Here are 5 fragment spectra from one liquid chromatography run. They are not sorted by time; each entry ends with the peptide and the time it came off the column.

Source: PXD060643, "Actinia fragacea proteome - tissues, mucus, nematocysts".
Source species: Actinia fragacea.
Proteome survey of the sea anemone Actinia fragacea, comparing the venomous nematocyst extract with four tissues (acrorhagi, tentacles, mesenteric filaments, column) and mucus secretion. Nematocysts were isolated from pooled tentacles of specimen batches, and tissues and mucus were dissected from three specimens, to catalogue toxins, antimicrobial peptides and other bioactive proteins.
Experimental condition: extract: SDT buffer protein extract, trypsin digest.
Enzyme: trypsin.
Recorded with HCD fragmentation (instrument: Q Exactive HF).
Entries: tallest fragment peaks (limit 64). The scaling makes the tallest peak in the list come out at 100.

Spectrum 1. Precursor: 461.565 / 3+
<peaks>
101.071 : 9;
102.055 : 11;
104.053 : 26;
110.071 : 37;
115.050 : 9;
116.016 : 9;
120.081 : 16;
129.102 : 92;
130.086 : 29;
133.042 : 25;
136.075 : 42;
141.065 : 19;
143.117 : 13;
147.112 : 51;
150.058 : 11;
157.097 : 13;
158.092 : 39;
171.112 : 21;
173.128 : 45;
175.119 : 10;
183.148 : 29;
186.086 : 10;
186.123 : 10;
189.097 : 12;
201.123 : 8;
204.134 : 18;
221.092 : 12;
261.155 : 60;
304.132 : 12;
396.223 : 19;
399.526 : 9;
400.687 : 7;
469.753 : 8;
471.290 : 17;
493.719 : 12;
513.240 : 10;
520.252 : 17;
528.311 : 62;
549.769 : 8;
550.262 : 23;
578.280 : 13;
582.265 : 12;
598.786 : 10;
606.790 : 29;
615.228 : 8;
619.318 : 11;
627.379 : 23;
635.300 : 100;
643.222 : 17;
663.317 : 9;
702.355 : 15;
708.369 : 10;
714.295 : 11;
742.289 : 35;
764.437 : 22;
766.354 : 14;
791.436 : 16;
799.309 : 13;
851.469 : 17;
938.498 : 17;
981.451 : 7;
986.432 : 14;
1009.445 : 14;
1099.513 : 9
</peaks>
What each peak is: 147.112 -> y1, 204.134 -> y2, 261.155 -> y3, 471.290 -> y5, 528.311 -> y6, 627.379 -> y7, 764.437 -> y8, 851.469 -> y9, 938.498 -> y10, 469.753 -> y10^2+, 549.769 -> y11^2+, 578.280 -> y12^2+, 606.790 -> y13^2+, 635.300 -> y14^2+, 171.112 -> b2, 1009.445 -> b11, 129.102 -> y1-H2O, 130.086 -> y1-NH3, 186.123 -> y2-H2O, 143.117 -> a2, 981.451 -> a11, 115.050 -> internal GG, 157.097 -> internal VG, 110.071 -> imm. H, 133.042 -> imm. C(cam)
Top hit: IGGGC(cam)SSHVGPIGGK
How sure: 0.99
Could also be: none close
Retention time: 15.4 min

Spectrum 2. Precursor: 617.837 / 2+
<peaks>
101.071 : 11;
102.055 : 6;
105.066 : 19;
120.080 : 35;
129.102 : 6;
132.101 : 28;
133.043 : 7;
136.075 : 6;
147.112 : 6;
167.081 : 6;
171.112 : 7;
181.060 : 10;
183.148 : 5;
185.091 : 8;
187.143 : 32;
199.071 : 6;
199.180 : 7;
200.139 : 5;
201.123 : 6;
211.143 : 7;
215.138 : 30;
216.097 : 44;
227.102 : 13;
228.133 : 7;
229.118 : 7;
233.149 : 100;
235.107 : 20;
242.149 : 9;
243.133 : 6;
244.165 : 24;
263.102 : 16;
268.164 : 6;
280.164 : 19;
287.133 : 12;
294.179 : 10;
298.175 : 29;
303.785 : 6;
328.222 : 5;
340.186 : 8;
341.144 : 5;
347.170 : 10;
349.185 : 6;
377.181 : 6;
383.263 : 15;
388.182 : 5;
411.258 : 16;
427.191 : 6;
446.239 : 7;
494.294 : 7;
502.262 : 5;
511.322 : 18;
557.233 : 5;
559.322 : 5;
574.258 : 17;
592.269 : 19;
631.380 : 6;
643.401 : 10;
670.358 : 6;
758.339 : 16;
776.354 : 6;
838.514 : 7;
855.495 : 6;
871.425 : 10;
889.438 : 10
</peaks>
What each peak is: 132.101 -> y1, 233.149 -> y2, 643.401 -> y6, 216.097 -> b2, 287.133 -> b3, 388.182 -> b4, 592.269 -> b6, 776.354 -> b8, 889.438 -> b9, 215.138 -> y2-H2O, 328.222 -> y3-H2O, 199.071 -> b2-NH3, 427.191 -> b5-H2O, 574.258 -> b6-H2O, 758.339 -> b8-H2O, 871.425 -> b9-H2O, 167.081 -> internal PS-H2O, 185.091 -> internal PS, 201.123 -> internal SL, 280.164 -> internal PSL-H2O, 298.175 -> internal PSL, 377.181 -> internal ATGF, 411.258 -> internal PSLI, 101.071 -> imm. Q, 120.080 -> imm. F
Top hit: SQATGFPSLITI
How sure: 0.99
Could also be: none close
Retention time: 75.3 min

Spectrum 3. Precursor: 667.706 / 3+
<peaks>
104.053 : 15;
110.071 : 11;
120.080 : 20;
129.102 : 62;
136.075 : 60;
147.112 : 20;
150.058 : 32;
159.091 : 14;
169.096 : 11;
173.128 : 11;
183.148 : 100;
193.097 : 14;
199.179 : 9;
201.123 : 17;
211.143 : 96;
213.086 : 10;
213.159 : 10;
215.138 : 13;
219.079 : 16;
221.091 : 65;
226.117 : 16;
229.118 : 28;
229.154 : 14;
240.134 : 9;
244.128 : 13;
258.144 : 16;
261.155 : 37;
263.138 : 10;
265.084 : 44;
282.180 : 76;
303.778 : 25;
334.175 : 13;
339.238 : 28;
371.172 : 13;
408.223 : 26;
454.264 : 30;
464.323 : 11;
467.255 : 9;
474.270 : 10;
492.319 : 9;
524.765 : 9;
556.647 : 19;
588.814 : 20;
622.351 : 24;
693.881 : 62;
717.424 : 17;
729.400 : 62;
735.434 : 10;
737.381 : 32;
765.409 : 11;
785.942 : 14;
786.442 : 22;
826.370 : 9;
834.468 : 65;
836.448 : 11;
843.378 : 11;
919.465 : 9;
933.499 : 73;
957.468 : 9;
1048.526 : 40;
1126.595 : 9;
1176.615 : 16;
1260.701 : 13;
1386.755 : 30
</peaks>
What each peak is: 147.112 -> y1, 261.155 -> y2, 408.223 -> y3, 622.351 -> y5, 737.381 -> y6, 836.448 -> y7, 933.499 -> y8, 467.255 -> y8^2+, 1048.526 -> y9, 524.765 -> y9^2+, 1176.615 -> y10, 588.814 -> y10^2+, 1386.755 -> y12, 693.881 -> y12^2+, 729.400 -> y13^2+, 785.942 -> y14^2+, 834.468 -> y15^2+, 556.647 -> y15^3+, 221.091 -> b2, 334.175 -> b3, 129.102 -> y1-H2O, 244.128 -> y2-NH3, 193.097 -> a2, 169.096 -> internal AP, 183.148 -> internal IP-CO, 211.143 -> internal IP, 213.086 -> internal DP, 215.138 -> internal TL, 282.180 -> internal PLA, 339.238 -> internal PLK, 454.264 -> internal PLKD, 492.319 -> internal PLAPL, 120.080 -> imm. F, 136.075 -> imm. Y, 786.442 -> y14^2+ isotope
Top hit: YGIPLAPLKDPVDTLFNK
How sure: 0.99
Could also be: none close
Retention time: 71.6 min

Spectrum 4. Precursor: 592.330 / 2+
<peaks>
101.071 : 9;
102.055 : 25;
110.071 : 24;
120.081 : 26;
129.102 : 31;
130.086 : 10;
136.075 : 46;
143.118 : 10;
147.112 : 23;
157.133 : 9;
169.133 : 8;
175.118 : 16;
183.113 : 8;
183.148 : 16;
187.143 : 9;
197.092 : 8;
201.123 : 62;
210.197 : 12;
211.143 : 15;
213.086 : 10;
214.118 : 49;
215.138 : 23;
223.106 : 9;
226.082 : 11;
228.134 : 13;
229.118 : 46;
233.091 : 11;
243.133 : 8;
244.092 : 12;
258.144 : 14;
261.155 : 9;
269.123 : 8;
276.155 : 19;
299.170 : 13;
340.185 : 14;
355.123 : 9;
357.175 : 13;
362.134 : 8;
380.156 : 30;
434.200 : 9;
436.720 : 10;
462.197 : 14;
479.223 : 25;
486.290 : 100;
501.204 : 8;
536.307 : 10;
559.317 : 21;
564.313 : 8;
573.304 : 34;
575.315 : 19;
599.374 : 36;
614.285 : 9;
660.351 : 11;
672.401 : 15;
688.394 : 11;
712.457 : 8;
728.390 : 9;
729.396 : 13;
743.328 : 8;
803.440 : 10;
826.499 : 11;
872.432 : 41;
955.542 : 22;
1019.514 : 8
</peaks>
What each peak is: 147.112 -> y1, 276.155 -> y2, 486.290 -> y4, 599.374 -> y5, 712.457 -> y6, 826.499 -> y7, 955.542 -> y8, 229.118 -> b2, 129.102 -> y1-H2O, 130.086 -> y1-NH3, 258.144 -> y2-H2O, 201.123 -> a2, 340.185 -> internal PIE, 357.175 -> internal ENI, 102.055 -> imm. E
Top hit: VEENILPIEK
How sure: 0.99
Could also be: none close
Retention time: 41.8 min

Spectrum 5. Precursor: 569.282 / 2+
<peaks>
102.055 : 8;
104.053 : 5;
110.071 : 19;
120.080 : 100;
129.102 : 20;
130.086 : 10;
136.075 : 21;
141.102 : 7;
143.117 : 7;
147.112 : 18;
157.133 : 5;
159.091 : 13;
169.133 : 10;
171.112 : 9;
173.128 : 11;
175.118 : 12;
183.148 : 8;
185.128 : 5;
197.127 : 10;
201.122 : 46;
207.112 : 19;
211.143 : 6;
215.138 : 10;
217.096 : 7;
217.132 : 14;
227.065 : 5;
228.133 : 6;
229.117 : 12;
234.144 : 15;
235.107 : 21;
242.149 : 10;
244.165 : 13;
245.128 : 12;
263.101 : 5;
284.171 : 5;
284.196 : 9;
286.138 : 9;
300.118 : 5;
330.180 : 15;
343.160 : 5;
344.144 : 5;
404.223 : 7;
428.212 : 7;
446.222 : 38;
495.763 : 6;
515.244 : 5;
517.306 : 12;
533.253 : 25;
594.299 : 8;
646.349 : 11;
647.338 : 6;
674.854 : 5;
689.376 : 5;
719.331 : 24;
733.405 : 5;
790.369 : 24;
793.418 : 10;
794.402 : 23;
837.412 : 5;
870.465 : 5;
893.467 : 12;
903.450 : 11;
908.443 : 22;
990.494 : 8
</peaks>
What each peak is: 147.112 -> y1, 234.144 -> y2, 446.222 -> y4, 533.253 -> y5, 719.331 -> y6, 790.369 -> y7, 903.450 -> y8, 235.107 -> b2, 129.102 -> y1-H2O, 130.086 -> y1-NH3, 428.212 -> y4-H2O, 515.244 -> y5-H2O, 217.096 -> b2-H2O, 330.180 -> b3-H2O, 207.112 -> a2, 157.133 -> internal LA-CO, 173.128 -> internal SL-CO, 185.128 -> internal LA, 201.122 -> internal SL, 300.118 -> internal SPD, 120.080 -> imm. F, 159.091 -> imm. W
Top hit: FSLAWSPDSK
How sure: 0.99
Could also be: none close
Retention time: 50.5 min